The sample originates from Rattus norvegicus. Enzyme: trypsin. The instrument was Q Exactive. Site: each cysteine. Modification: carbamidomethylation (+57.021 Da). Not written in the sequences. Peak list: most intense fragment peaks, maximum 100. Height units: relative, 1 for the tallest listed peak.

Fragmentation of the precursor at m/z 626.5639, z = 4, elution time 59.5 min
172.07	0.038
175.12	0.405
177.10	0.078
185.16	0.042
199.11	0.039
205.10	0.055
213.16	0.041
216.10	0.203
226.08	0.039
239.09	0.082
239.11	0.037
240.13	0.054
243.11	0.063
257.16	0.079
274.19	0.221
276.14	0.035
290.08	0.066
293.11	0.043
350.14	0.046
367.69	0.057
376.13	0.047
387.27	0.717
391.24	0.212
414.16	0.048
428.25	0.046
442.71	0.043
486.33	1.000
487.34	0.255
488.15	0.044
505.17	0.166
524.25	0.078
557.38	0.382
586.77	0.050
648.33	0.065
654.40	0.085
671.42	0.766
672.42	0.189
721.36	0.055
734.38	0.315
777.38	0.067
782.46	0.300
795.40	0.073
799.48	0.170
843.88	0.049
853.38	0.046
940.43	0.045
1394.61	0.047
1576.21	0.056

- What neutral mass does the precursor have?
  The calculation (m/z − 1.00728) × 4 returns 2502.226 Da.

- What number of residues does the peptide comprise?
  The peptide has 21 residues.

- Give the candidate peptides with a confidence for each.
  TNCELYEKLGEYGFQNAVLVR
Chance of being right: 99%

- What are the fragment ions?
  {"175.12": "y1", "177.10": "int GF-CO", "185.16": "int VL-CO", "205.10": "int GF", "213.16": "int VL", "216.10": "b2", "257.16": "y2-NH3", "274.19": "y2", "276.14": "int FQ", "290.08": "int CE", "293.11": "int YE", "350.14": "int GEY", "376.13": "b3", "387.27": "y3", "428.25": "int EKLG", "486.33": "y4", "488.15": "b4-NH3", "505.17": "b4", "557.38": "y5", "648.33": "y11++", "654.40": "y6-NH3", "671.42": "y6", "782.46": "y7-NH3", "799.48": "y7", "843.88": "b14-H2O++"}